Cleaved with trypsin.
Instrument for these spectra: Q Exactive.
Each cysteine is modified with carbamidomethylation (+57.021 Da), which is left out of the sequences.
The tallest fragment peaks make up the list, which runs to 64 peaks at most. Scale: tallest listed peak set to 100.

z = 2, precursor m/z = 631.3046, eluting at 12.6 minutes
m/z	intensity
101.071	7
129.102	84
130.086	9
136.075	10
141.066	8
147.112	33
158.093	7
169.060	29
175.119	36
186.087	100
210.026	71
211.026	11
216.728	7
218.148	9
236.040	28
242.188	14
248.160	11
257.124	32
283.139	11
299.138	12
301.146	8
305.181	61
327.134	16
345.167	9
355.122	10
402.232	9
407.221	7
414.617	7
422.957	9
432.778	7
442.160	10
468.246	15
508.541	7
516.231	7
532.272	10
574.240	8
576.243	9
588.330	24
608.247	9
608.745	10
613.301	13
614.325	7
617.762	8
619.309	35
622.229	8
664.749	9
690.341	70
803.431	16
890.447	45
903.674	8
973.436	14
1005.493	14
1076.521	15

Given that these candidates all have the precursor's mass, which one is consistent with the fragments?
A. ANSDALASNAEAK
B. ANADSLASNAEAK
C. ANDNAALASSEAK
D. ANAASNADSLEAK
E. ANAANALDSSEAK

Candidate B. Tally of matched b and y ions: 8 for A, 11 for B, 4 for C, 6 for D and 6 for E.

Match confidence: 0.99
Identified fragments: y1-H2O 129.10, y1-NH3 130.09, y1 147.11, a2 158.09, b2-NH3 169.06, b2 186.09, y2 218.15, b3 257.12, y6-H2O^2 301.15, b4-NH3 355.12, b5-NH3 442.16, y5 532.27, y6 619.31, y7 690.34, y8 803.43, y9 890.45, y10 1005.49, y11 1076.52